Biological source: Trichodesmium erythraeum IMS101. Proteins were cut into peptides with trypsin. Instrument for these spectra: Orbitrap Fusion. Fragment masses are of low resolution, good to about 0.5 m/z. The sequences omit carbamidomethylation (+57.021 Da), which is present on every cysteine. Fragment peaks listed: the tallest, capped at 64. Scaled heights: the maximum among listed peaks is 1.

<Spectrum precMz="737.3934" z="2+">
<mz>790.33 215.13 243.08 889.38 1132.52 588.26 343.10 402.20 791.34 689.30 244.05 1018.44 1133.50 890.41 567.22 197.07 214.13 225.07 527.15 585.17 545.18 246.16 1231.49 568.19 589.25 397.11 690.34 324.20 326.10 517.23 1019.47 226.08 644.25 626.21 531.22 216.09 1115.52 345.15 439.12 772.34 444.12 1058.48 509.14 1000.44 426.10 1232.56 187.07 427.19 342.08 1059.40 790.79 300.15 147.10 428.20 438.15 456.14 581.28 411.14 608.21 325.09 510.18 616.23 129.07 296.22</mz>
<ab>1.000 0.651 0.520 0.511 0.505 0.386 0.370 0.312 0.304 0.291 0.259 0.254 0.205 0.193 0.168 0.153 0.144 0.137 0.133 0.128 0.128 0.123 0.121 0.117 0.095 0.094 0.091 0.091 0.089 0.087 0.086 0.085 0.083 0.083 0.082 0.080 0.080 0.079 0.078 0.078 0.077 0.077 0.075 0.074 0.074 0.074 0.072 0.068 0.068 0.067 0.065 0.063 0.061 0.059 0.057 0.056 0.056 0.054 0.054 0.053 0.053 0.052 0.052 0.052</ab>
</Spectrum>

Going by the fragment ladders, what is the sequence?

The neutral mass is 1472.772 Da for the 2+ precursor at m/z 737.3934.

y series read C-terminus first; origin at water plus a proton (19.018):
y1 147.10: +128.08 = K/Q
y2 246.16: +99.06 = V
y3 345.15: +98.99 = V
y4 402.20: +57.05 = G
y5 531.22: +129.02 = E
y6 588.26: +57.04 = G
y7 689.30: +101.04 = T
y8 790.33: +101.03 = T
y9 889.38: +99.05 = V
y10 1018.44: +129.06 = E
y11 1132.52: +114.08 = N
y12 1231.49: +98.97 = V
Last y -> MH+ (whole peptide): 242.29 = perhaps E + L/I, or K/Q + N (order unknown)

b ladder, read from the N-terminal end, beginning with a proton (1.007):
b2 243.08: +242.07 = perhaps E + L/I, or K/Q + N (order unknown)
b3 342.08: +99.00 = V
b4 456.14: +114.06 = N
b5 585.17: +129.03 = E

Putting the steps together: [242.07 Da]VNEVTTGEGVV(K/Q). This is not a full sequence.

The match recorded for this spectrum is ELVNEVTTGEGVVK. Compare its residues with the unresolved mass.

EL weighs 242.127, for the gap of 242.07.
The peptide's calculated mass is 1472.772 Da.

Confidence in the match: confident, 99%
Peak assignments: 129.07 y1-18, 147.10 y1, 215.13 a2, 225.07 b2-18, 243.08 b2, 246.16 y2, 324.20 b3-18, 342.08 b3, 345.15 y3, 402.20 y4, 438.15 b4-18, 439.12 b4-17, 456.14 b4, 531.22 y5, 567.22 b5-18, 585.17 b5, 588.26 y6, 589.25 y6 13C, 616.23 y12(2+), 689.30 y7, 690.34 y7 13C, 772.34 y8-18, 790.33 y8, 889.38 y9, 890.41 y9 13C, 1000.44 y10-18, 1018.44 y10, 1019.47 y10 13C, 1115.52 y11-17, 1132.52 y11, 1133.50 y11 13C, 1231.49 y12, 1232.56 y12 13C